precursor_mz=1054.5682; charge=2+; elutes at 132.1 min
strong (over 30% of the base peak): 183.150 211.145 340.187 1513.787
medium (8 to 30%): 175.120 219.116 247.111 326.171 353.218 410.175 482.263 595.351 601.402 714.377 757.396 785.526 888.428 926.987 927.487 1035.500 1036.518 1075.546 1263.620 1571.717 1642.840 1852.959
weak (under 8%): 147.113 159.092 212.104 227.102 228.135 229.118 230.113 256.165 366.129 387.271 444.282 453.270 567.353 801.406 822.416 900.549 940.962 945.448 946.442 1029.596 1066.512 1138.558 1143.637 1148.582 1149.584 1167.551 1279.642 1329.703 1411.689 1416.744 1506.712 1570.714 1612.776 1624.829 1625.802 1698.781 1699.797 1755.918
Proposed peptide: AALPIEPSGENEDAITLLVR (almost certain)
Modifications: none
Elemental formula: C92H154N24O32
Calculated monoisotopic mass: 2107.1161 Da
Cleavages seen: 13 of 19
Observed mass: 2107.122 Da
Order not fixed by the main ion series: A1-L3, G9-E10, A14-I15, T16-L17, L18-V19
Ions assigned:
mz,ion
175.120,y1
183.150,int. LP-28
211.145,int. LP
227.102,int. EP
256.165,b3
340.187,int. PIE
353.218,b4
387.271,y3
453.270,int. LPIE
567.353,a6
595.351,b6
601.402,y5
757.396,y14(2+)
785.526,y7
900.549,y8
926.987,y17(2+)
927.487,y17(2+) 13C
1029.596,y9
1143.637,y10
1329.703,y12
1416.744,y13
1513.787,y14
1624.829,y15-18
1625.802,y15-17
1642.840,y15
1755.918,y16
1852.959,y17

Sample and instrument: The sample under study is from Arabidopsis thaliana. Sample details: material: seedlings; time: 8 days growth, 6 h biotin labelling; medium: liquid medium; extract: streptavidin-purified biotinylated proteins, on-bead trypsin digest. Proteins were proteolysed with trypsin. What were the spectra measured on? Q Exactive Plus.